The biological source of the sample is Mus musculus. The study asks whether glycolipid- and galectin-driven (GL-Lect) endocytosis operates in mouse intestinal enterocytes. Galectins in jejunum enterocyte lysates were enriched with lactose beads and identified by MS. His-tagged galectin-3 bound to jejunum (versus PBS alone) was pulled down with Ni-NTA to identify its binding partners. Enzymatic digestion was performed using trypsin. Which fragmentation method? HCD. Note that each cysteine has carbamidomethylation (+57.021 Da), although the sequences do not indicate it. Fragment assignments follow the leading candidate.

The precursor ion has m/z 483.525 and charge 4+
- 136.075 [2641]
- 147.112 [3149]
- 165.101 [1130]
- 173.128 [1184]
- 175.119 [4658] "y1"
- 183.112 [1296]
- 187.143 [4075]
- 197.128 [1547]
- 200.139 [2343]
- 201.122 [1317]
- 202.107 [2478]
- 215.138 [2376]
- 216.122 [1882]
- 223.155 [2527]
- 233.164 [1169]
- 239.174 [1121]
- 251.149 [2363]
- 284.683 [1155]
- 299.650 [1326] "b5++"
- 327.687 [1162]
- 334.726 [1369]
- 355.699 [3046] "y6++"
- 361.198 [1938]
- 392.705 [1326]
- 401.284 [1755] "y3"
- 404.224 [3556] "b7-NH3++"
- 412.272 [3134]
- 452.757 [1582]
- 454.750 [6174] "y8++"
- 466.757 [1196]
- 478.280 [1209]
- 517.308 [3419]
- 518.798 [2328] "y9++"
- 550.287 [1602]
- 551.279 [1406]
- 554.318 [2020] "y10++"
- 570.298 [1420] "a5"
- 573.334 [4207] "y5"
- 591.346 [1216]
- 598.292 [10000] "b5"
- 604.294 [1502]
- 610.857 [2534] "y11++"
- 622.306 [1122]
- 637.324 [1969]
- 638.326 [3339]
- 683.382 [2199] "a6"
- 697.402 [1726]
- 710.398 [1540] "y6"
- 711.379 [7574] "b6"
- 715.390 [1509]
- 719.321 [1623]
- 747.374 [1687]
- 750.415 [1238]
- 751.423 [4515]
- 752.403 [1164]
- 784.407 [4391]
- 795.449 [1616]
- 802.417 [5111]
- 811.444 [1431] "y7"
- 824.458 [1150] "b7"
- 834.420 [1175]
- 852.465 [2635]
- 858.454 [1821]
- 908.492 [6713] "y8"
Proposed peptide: [+42.0106]-LRDNGLLAKPTHGDIIR (confidence 60%)
Precursor neutral mass: 1930.071 Da